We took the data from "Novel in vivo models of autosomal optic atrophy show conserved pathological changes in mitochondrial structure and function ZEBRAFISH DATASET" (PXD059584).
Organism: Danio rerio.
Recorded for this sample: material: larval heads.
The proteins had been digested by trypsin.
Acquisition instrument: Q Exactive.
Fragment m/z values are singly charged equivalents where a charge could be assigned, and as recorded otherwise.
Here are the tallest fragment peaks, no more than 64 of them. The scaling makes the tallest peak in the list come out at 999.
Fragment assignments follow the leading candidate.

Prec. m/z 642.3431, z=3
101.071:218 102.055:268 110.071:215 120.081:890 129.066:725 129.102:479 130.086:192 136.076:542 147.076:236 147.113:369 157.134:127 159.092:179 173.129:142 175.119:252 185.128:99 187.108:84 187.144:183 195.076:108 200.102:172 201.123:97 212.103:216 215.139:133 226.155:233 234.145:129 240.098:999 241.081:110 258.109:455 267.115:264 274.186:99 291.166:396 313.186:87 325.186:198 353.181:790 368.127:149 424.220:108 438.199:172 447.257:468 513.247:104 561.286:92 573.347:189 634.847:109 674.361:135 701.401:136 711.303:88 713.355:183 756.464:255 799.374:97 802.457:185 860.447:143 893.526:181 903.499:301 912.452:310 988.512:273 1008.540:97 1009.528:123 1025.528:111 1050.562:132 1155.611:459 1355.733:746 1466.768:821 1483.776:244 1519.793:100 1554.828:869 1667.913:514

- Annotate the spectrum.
  147.113 → y1
234.145 → y2
291.166 → y3
447.257 → y5
756.464 → y8
893.526 → y9
1008.540 → y10
1155.611 → y11
634.847 → y12 2+
1355.733 → y13
1483.776 → y14
1554.828 → y15
1667.913 → y16
258.109 → b2
129.102 → y1-H2O
130.086 → y1-NH3
187.108 → y4-NH3 2+
313.186 → y7-H2O 2+
1466.768 → y14-NH3
240.098 → b2-H2O
241.081 → b2-NH3
353.181 → b3-H2O
424.220 → b4-H2O
102.055 → a1
157.134 → internal-LA-CO
173.129 → internal-SL-CO
185.128 → internal-LA
200.102 → internal-AQ
201.123 → internal-SL
513.247 → internal-LFDH
101.071 → immonium Q
110.071 → immonium H
120.081 → immonium F

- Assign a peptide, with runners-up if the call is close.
  EQLAQSLFDHIPVGVGSK
Chance of being right: 0.99

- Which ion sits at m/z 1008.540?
  m/z 1008.540 is assigned as y10, that is, the last 10 residues (DHIPVGVGSK), charge 1+.